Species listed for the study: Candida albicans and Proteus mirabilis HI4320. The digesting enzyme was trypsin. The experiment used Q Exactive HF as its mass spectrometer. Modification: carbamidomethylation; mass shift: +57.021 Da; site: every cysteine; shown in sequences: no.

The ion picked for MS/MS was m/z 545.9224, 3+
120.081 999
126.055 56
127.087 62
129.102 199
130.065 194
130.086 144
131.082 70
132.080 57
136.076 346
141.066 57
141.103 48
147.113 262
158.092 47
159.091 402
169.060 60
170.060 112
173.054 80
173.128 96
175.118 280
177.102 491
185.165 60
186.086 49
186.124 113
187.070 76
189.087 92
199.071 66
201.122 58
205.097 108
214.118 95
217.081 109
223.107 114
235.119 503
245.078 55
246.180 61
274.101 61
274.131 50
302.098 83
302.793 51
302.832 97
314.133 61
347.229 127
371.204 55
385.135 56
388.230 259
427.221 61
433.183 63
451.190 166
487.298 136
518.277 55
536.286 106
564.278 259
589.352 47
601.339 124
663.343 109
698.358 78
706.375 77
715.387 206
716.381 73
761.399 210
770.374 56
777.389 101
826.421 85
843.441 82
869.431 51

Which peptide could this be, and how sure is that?
GFSEGEWQNNVNVR
Conf.: near certain

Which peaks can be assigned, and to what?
{"y1": 175.12, "y3": 388.23, "y4": 487.30, "y5": 601.34, "y6": 715.39, "y7": 843.44, "b2": 205.10, "y1-NH3": 158.09, "y3-NH3": 371.20, "y6-NH3": 698.36, "y7-NH3": 826.42, "a2": 177.10, "int(SEG)": 274.10, "imm(F)": 120.08, "imm(W)": 159.09}
Probably co-isolated: HPSEIVNVGDEITVK (3+, m/z 546.29): y1 147.11, b2 235.12, y2 246.18, y3 347.23, b4 451.19, b5 564.28, y5 589.35, b6 663.34, y7 761.40, b7 777.39